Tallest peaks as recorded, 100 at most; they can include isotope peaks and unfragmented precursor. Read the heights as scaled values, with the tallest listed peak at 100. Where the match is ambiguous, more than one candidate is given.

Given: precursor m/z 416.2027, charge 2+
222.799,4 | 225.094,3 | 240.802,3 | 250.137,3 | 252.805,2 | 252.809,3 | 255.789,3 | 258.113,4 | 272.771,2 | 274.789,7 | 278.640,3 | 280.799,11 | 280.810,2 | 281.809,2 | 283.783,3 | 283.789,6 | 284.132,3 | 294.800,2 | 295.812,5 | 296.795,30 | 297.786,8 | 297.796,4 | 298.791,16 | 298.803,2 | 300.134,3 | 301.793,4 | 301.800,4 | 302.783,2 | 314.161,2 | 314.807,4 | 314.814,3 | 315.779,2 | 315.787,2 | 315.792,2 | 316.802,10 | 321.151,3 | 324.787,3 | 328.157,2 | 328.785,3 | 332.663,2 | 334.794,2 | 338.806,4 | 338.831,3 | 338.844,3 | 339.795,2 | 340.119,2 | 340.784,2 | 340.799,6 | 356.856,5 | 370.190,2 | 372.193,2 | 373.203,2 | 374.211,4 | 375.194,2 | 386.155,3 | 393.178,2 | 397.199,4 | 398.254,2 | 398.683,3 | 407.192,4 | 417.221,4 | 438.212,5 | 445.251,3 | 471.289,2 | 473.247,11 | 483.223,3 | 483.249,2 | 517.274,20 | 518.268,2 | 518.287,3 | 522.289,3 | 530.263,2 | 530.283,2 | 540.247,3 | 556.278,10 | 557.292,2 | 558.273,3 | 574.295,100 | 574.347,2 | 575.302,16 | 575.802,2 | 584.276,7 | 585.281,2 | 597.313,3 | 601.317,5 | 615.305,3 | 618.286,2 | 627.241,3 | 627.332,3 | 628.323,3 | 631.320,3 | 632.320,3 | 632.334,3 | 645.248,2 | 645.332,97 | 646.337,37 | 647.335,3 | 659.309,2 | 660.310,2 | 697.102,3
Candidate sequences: {"GEAGSRTPG": "firm, 99%"}
Calculated mass: 830.3882 Da; Protein: Inactive pancreatic lipase-related protein 1 (Pnliprp1, Q5BKQ4); Position in protein: 178-186; Species: Mus musculus; Order taken from the database: G1-E2, S5-R6, P8-G9
What each peak is: 250.137 -> y5-H2O^2+, 258.113 -> b3, 278.640 -> y6-H2O^2+, 314.161 -> y7-H2O^2+, 321.151 -> b7-H2O^2+, 407.192 -> precursor-H2O^2+, 517.274 -> y5, 540.247 -> b6-H2O, 556.278 -> y6-H2O, 558.273 -> b6, 574.295 -> y6, 575.302 -> y6 iso1, 627.332 -> y7-H2O, 631.320 -> a7, 632.320 -> a7 iso1, 645.332 -> y7, 646.337 -> y7 iso1, 647.335 -> y7 iso2, 659.309 -> b7, 660.310 -> b7 iso1

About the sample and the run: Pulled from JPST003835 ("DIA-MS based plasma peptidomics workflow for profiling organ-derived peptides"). The sample comes from Mus musculus. Sample details: material: pancreas; extract: endogenous peptide extract. Sample preparation did not include digestion with a protease. Mass spectrometer: timsTOF HT.